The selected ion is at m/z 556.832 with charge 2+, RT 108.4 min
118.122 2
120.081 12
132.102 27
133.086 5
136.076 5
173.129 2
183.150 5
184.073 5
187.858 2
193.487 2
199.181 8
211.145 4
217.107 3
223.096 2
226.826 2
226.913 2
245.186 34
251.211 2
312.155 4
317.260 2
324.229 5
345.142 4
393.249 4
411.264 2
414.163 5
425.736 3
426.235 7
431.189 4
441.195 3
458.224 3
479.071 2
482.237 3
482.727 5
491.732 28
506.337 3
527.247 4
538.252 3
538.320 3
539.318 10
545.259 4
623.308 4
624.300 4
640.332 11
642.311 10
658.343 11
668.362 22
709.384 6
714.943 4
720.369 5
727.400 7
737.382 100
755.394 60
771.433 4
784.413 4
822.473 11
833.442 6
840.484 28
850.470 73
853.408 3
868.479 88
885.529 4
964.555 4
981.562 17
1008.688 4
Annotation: {"y1": 132.102, "y2": 245.186, "b2": 211.145, "b3": 324.229, "b4": 411.264, "b5": 539.318, "b6": 668.362, "b7": 755.394, "b8": 868.479, "b9": 981.562, "b4-H2O": 393.249, "b7-H2O": 737.382, "b8-H2O": 850.470, "a2": 183.150, "a7": 727.400, "a8": 840.484, "internal SQE": 345.142, "internal PISQ": 426.235, "internal ISQE": 458.224, "internal PISQES": 642.311}
Candidates:
#1 LPISQESLLL (98%)
Modified residues: none
Molecular formula: C51H89N11O16
Monoisotopic mass: 1111.6489 Da
Backbone bonds with an ion: 8 of 9
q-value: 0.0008
Protein: Gamma-adducin (ADD3, Q9UEY8)
Position in protein: 248-257
Taxon: Homo sapiens
Order not shown by the fragments: L1-P2

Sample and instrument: The sample originates from Homo sapiens. Conditions of this sample: material: primary tumor tissue (rectum); clinical group: rectum adenocarcinoma; extract: HLA class I peptides (W6/32 immunoprecipitation). Keep in mind that nobody digested this sample with a protease before measuring it. Acquisition instrument: Orbitrap Ascend.